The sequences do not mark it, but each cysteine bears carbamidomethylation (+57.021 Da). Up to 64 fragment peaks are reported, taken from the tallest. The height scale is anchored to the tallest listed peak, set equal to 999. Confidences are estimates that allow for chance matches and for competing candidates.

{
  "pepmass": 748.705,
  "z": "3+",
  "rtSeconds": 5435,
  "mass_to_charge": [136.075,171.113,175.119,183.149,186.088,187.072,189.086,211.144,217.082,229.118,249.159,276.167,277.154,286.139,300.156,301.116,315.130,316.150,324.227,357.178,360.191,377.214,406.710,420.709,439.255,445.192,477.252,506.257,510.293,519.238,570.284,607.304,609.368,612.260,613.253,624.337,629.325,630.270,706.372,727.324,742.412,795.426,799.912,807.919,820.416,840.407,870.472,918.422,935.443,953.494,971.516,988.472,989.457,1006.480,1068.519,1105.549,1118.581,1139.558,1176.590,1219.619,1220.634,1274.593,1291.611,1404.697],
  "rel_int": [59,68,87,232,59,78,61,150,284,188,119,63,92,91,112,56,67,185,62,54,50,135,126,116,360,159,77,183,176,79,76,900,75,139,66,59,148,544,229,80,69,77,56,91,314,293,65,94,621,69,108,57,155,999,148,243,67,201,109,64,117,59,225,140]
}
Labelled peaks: y1 +R (175.119), y2 +T (276.167), y3 +T (377.214), y4 +E (506.257), y5 +T (607.304), y6 +V (706.372), y7 +N (820.416), y8 +D (935.443), y9 +A (1006.480), y10 +V (1105.549), y11 +A (1176.590), y12 +D (1291.611), y13 +I (1404.697), y15++ +PI (807.919), b2 +TD (217.082), b3 +V (316.150), b4 +E (445.192), b6 +GQ (630.270), b7 +P (727.324), b8 +I (840.407), b9 +I (953.494), b10 +D (1068.519), b11 +A (1139.558), y3-NH3 (360.191), y8-NH3 (918.422), y9-H2O (988.472), y9-NH3 (989.457), y12-NH3 (1274.593), b6-H2O (612.260), a2 (189.086), AV internal (171.113), PI-CO internal (183.149), GQ internal (186.088), EG internal (187.072), PI internal (211.144), VE internal (229.118), VEG internal (286.139), IDA internal (300.156), ADN internal (301.116), EGQ internal (315.130), PII internal (324.227), DAVA internal (357.178), PIID internal (439.255), PIIDA internal (510.293)
Sequence: TDVEGQPIIDAVADNVTETTR (almost certain, 99%)
Mods: none
Monoisotopic mass: 2243.0917 Da
Explained intensity: 83%
Bonds covered: 18 of 20
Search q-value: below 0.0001
Protein match: Multifunctional fusion protein (lpxC, A0A412PAC7)

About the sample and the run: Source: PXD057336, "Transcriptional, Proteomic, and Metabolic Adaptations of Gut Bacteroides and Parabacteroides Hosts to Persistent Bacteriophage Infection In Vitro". Digestion was done with trypsin. The peptide ions were fragmented by HCD; the mass spectrometer was Orbitrap Exploris 480.